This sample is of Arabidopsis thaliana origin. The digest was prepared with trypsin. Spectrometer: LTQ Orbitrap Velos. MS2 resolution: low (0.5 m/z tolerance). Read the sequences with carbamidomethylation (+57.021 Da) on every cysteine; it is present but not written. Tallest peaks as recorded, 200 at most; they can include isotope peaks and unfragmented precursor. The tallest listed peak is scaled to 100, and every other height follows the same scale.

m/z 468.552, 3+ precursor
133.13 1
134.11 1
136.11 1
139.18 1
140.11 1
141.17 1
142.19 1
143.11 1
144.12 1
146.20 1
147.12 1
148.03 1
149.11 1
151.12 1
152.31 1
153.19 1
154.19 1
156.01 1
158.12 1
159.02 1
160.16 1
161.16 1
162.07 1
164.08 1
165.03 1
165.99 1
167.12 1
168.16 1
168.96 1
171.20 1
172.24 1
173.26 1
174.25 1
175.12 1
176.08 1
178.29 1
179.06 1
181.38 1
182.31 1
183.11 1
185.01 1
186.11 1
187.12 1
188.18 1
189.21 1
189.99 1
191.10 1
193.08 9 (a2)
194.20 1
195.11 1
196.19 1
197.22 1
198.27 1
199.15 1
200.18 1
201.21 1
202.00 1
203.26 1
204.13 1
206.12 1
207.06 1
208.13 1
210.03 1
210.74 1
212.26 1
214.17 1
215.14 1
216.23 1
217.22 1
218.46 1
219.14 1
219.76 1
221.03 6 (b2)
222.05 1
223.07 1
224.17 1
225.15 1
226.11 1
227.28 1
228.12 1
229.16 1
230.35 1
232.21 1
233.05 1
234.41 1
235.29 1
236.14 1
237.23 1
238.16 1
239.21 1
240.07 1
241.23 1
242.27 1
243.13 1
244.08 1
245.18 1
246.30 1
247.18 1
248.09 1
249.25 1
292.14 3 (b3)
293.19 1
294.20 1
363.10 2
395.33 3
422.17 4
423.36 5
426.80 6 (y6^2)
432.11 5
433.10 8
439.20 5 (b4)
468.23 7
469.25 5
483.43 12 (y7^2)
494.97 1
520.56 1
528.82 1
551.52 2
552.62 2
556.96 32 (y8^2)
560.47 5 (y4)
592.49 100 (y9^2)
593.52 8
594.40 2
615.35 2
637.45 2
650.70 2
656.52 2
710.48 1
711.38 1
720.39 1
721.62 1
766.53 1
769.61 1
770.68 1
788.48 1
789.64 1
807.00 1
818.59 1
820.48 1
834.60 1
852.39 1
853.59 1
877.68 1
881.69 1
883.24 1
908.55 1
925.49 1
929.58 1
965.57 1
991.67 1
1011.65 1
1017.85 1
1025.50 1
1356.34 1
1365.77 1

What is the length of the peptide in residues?
11 residues long.

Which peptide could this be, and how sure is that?
GYAFIEYM(+15.99)HTR
Conf.: almost certain, 99%
Other possibilities: none close